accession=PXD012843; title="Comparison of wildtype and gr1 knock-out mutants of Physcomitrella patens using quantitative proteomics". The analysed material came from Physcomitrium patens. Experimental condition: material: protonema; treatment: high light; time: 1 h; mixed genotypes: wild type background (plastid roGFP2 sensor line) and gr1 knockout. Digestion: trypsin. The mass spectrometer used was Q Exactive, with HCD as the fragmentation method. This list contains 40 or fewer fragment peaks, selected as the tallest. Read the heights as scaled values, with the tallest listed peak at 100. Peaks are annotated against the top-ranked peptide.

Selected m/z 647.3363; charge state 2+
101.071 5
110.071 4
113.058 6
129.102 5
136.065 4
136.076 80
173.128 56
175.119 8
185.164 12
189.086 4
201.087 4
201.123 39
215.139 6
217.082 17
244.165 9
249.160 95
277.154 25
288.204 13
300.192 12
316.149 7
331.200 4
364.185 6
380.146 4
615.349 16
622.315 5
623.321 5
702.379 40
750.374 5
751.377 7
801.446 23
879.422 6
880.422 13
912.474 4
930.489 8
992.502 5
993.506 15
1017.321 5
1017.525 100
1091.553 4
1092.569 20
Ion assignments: 175.119 y1 +R, 288.204 y2 +I, 615.349 y5 +PTE, 702.379 y6 +S, 801.446 y7 +V, 930.489 y8 +E, 1017.525 y9 +S, 277.154 b2 +YI, 364.185 b3 +S, 912.474 y8-H2O, 249.160 a2, 173.128 int(IS-CO), 189.086 int(SE-CO), 201.123 int(IS), 217.082 int(SE), 316.149 int(SEV), 136.076 Imm-Y
Suggested sequence: YISEVSPTEIR (firm, 99%)
Molecular formula: C57H92N14O20 | Calculated monoisotopic mass: 1292.6612 Da | Precursor mass error: -2.5 ppm | Share of listed intensity explained: 77% | Bonds covered: 7 of 10 | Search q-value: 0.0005 | Source protein: Major facilitator superfamily (MFS) profile domain-containing protein (LOC112277325, A9SWL4) | Residues: 220-230 | Observed mass: 1292.658 Da | Order not fixed by the main ion series: Y1-I2, P7-E9